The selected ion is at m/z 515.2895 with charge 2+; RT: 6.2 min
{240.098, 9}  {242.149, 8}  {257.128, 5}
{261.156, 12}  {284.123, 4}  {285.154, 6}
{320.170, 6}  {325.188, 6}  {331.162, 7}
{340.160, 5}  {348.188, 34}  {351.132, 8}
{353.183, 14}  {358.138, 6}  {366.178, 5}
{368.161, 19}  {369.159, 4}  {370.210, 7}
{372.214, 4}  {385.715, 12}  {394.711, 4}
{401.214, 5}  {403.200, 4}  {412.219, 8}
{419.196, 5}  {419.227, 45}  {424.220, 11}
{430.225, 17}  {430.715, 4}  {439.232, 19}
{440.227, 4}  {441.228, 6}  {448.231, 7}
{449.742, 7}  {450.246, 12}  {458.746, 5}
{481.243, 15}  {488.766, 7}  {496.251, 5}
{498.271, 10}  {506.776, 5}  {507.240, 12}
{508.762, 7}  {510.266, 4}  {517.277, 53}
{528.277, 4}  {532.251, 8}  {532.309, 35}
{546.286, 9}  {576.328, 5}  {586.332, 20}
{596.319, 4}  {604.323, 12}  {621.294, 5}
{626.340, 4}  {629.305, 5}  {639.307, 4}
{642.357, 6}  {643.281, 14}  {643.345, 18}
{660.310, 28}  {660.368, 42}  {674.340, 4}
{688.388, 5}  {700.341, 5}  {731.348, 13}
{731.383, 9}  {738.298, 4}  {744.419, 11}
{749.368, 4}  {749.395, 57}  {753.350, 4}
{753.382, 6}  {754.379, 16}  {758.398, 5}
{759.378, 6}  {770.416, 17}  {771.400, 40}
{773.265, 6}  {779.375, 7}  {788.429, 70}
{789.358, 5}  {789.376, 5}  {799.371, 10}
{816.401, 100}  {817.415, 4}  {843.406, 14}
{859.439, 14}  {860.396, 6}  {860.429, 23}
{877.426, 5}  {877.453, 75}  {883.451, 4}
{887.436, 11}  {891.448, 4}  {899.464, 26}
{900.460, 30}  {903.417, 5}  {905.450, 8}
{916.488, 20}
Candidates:
  IQQQIASNK: very high, 99%
Modifications: none; Elemental formula: C43H76N14O15; Cleavages seen: 8 of 8; Protein: Prefoldin subunit 6 (EDS130_LOCUS5763, A0A815XY98); Location: 111-119; Observed mass: 1028.564 Da; Stretches of unproven order: none
Ion assignments: b2 at 242.149 | y2 at 261.156 | y3-NH3 at 331.162 | y3 at 348.188 | b3-NH3 at 353.183 | b3 at 370.210 | y7-H2O^2+ at 385.715 | y7^2+ at 394.711 | y4-H2O at 401.214 | y4 at 419.227 | y8-H2O^2+ at 449.742 | y8^2+ at 458.746 | b4-NH3 at 481.243 | b4 at 498.271 | precursor-NH3^2+ at 506.776 | y5 at 532.309 | y6-H2O at 642.357 | y6-NH3 at 643.345 | y6 at 660.368 | y7-H2O at 770.416 | y7-NH3 at 771.400 | y7 at 788.429 | b8 at 883.451 | y8-NH3 at 899.464 | y8 at 916.488

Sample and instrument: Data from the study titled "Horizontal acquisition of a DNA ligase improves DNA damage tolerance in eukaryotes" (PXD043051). organism=Adineta vaga. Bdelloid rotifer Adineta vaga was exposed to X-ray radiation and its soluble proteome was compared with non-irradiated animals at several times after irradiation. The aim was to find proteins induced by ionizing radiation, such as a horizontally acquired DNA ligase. Experimental condition: material: whole animal soluble protein extract. Digestion was done with trypsin. Acquisition was done on timsTOF Pro.